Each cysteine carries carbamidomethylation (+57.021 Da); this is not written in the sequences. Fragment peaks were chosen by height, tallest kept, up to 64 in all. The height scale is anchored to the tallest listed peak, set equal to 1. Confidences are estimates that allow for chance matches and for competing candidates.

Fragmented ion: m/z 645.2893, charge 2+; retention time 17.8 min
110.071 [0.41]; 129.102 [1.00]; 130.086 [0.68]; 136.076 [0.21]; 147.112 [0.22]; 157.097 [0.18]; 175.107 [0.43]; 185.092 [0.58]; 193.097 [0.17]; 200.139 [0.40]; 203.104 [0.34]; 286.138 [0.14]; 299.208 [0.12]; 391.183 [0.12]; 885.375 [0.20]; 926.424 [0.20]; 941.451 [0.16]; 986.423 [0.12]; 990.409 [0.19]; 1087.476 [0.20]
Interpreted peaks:
129.102 y1-H2O
130.086 y1-NH3
136.076 immonium Y
147.112 y1
175.107 a2
185.092 b2-H2O
203.104 b2
286.138 b3-H2O
391.183 y3
885.375 y7
986.423 y8
1087.476 y9
Leading candidate: TTTTTETYDEK 99%
Mods: none
Chemical formula: C53H84N12O25
Mass error: -2.3 ppm
Cleavages seen: 5 of 10
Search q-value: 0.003
Species: Dreissena polymorpha
Residues whose order the peaks leave open: T5-Y8, D9-E10

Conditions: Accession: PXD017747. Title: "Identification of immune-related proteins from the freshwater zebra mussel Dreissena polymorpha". The sample is from Dreissena polymorpha. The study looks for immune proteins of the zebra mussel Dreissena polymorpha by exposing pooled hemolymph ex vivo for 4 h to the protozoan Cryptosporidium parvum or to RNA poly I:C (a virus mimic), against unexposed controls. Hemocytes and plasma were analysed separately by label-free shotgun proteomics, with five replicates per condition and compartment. Enzyme: trypsin. Data were collected on Q Exactive HF.